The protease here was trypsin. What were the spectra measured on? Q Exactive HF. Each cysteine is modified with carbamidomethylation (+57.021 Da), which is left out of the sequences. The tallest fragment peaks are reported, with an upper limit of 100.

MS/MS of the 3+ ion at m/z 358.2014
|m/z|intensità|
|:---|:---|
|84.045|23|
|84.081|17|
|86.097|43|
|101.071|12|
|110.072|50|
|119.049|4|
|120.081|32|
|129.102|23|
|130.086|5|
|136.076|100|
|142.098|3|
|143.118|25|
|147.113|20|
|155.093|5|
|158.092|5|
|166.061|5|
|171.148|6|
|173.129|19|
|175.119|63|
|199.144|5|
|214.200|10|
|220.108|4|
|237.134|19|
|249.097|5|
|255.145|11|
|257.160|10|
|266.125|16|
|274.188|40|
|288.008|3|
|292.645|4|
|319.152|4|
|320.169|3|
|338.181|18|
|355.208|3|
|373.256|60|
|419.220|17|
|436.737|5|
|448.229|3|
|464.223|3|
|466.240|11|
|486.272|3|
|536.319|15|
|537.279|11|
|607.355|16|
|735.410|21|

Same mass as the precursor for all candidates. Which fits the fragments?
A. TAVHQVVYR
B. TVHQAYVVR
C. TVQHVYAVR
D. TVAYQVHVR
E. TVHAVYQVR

Result: B, TVHQAYVVR. The b and y ions that match come to 6 for A, 11 for B, 6 for C, 4 for D and 6 for E.

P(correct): 99%
Peak assignments: 136.076 (imm. Y) | 175.119 (y1+) | 373.256 (y3+) | 110.072 (imm. H) | 274.188 (y2+) | 84.045 (imm. Q-NH3) | 735.410 (y6+) | 237.134 (int VH) | 173.129 (a2+) | 338.181 (b3+) | 266.125 (int HQ) | 607.355 (y5+) | 536.319 (y4+) | 101.071 (imm. Q) | 466.240 (b4+) | 537.279 (b5+) | 257.160 (y2-NH3+) | 171.148 (int VV-CO) | 199.144 (int VV) | 436.737 (y7++) | 158.092 (y1-NH3+) | 448.229 (b4-H2O+) | 320.169 (b3-H2O+) | 486.272 (y8++)